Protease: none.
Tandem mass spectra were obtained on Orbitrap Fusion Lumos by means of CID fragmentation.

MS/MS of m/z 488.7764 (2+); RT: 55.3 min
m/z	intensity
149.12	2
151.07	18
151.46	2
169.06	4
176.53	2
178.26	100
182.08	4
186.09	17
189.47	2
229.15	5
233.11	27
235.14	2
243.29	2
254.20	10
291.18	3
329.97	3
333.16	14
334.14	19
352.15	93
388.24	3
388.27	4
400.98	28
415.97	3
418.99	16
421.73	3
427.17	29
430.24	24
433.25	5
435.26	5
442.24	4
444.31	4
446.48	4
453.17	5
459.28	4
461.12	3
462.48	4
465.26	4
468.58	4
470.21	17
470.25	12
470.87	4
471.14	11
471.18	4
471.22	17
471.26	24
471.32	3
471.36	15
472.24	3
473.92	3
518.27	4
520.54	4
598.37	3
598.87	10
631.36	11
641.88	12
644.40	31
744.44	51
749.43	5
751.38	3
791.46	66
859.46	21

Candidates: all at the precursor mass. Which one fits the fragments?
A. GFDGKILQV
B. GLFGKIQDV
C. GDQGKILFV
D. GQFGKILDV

GQFGKILDV, listed as D. Compare the matched b and y ions: 2 for A, 4 for B, 2 for C and 11 for D.

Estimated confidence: 0.99
Peaks accounted for:
- b2-NH3+, 169.06
- b2+, 186.09
- y2+, 233.11
- b3+, 333.16
- b8-NH3++, 421.73
- b8++, 430.24
- y4+, 459.28
- b5+, 518.27
- b6+, 631.36
- y6+, 644.40
- b7+, 744.44
- y7+, 791.46
- b8+, 859.46